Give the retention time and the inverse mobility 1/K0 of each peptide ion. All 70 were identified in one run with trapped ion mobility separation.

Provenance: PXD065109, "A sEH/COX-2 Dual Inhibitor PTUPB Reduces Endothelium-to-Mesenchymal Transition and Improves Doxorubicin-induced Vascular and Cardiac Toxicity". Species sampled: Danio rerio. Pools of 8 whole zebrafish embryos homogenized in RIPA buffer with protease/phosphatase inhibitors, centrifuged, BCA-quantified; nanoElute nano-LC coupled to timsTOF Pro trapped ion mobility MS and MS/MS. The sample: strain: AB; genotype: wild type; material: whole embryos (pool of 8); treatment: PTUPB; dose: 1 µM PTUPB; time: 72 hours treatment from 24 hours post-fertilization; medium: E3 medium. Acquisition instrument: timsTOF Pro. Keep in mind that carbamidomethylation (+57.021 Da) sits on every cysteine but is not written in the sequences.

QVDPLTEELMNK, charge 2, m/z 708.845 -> 1/K0 0.956, RT 58.7 min
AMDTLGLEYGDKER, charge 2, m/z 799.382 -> 1/K0 1.093, RT 64.7 min
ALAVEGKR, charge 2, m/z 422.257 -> 1/K0 0.772, RT 18.6 min
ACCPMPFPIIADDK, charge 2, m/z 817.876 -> 1/K0 1.019, RT 66.9 min
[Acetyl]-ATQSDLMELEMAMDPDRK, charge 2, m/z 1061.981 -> 1/K0 1.208, RT 67.2 min
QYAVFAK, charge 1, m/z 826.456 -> 1/K0 1.185, RT 28.3 min
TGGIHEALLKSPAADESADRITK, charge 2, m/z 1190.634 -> 1/K0 1.328, RT 68.4 min
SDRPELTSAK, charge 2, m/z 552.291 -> 1/K0 0.884, RT 19.8 min
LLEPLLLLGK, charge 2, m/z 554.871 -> 1/K0 0.863, RT 68.3 min
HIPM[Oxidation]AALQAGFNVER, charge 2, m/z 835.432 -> 1/K0 1.024, RT 67.7 min
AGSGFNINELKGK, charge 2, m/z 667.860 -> 1/K0 0.953, RT 63.8 min
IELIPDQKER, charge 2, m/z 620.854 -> 1/K0 0.900, RT 31.4 min
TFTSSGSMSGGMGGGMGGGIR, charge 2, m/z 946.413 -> 1/K0 1.094, RT 54.0 min
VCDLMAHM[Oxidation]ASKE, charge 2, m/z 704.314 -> 1/K0 0.992, RT 23.9 min
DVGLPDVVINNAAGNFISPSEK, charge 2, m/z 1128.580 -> 1/K0 1.194, RT 65.1 min
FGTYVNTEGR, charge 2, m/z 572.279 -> 1/K0 0.855, RT 26.7 min
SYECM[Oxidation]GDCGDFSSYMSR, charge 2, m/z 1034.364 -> 1/K0 1.064, RT 48.6 min
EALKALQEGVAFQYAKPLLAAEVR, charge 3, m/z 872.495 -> 1/K0 1.070, RT 68.4 min
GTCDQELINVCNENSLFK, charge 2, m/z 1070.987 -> 1/K0 1.156, RT 59.1 min
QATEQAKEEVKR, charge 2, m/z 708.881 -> 1/K0 0.958, RT 16.8 min
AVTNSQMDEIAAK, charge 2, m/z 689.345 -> 1/K0 0.954, RT 27.5 min
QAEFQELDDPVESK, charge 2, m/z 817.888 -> 1/K0 1.015, RT 50.7 min
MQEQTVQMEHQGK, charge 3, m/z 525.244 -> 1/K0 0.772, RT 21.1 min
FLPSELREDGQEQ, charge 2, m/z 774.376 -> 1/K0 0.975, RT 53.6 min
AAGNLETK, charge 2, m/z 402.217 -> 1/K0 0.726, RT 15.0 min
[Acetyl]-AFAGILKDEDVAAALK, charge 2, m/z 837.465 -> 1/K0 1.118, RT 67.8 min
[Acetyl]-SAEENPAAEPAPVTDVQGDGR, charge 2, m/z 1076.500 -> 1/K0 1.138, RT 33.8 min
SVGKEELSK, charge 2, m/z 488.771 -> 1/K0 0.806, RT 17.9 min
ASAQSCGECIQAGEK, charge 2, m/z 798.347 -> 1/K0 0.967, RT 21.0 min
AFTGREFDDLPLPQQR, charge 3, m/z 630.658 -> 1/K0 0.786, RT 67.7 min
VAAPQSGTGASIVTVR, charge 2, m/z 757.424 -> 1/K0 0.954, RT 50.0 min
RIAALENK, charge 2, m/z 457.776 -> 1/K0 0.767, RT 20.9 min
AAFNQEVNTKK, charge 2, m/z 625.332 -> 1/K0 0.916, RT 20.9 min
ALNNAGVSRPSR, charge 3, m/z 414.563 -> 1/K0 0.743, RT 19.9 min
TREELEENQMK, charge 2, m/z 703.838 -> 1/K0 0.939, RT 21.1 min
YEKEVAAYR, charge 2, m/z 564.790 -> 1/K0 0.852, RT 58.4 min
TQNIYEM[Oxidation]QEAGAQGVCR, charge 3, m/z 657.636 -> 1/K0 0.876, RT 39.3 min
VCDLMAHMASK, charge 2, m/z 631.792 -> 1/K0 0.921, RT 29.9 min
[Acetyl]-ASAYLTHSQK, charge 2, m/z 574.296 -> 1/K0 0.892, RT 27.4 min
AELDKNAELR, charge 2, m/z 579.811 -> 1/K0 0.890, RT 22.4 min
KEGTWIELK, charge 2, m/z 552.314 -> 1/K0 0.856, RT 34.0 min
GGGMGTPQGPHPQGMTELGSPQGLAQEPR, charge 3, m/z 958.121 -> 1/K0 0.967, RT 62.5 min
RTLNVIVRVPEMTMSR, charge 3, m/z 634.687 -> 1/K0 0.909, RT 68.4 min
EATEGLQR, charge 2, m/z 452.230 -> 1/K0 0.746, RT 18.8 min
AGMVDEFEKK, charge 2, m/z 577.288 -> 1/K0 0.861, RT 27.8 min
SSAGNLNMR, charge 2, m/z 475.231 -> 1/K0 0.780, RT 21.5 min
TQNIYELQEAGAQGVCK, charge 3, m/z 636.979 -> 1/K0 0.887, RT 48.9 min
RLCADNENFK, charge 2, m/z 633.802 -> 1/K0 0.904, RT 22.3 min
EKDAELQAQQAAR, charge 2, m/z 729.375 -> 1/K0 0.931, RT 20.2 min
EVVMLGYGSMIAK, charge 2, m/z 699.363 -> 1/K0 0.965, RT 67.3 min
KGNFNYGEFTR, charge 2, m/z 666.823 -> 1/K0 0.932, RT 30.4 min
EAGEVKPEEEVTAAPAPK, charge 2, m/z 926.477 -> 1/K0 1.084, RT 56.7 min
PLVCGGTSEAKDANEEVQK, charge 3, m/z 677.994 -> 1/K0 0.889, RT 57.7 min
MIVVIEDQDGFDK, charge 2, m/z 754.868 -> 1/K0 0.980, RT 60.1 min
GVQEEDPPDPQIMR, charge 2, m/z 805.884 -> 1/K0 0.988, RT 47.7 min
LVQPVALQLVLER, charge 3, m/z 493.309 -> 1/K0 0.814, RT 67.9 min
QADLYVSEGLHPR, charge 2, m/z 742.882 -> 1/K0 1.026, RT 64.3 min
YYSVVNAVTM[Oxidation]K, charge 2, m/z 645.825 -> 1/K0 0.920, RT 55.7 min
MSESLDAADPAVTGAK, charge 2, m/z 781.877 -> 1/K0 0.975, RT 45.7 min
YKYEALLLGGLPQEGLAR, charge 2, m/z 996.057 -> 1/K0 1.162, RT 68.1 min
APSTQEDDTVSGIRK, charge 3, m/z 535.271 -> 1/K0 0.784, RT 22.4 min
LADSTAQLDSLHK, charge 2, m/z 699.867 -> 1/K0 0.961, RT 58.2 min
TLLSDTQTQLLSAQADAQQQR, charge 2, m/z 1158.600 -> 1/K0 1.229, RT 57.4 min
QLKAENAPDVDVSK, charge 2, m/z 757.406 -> 1/K0 0.980, RT 25.5 min
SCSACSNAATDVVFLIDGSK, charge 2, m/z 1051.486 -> 1/K0 1.158, RT 66.4 min
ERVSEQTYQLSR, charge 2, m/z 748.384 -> 1/K0 0.962, RT 24.5 min
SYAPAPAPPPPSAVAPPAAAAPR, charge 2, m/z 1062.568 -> 1/K0 1.165, RT 50.1 min
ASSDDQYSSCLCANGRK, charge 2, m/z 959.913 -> 1/K0 1.071, RT 23.3 min
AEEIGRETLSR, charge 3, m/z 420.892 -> 1/K0 0.724, RT 23.9 min
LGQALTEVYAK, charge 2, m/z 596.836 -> 1/K0 0.897, RT 56.3 min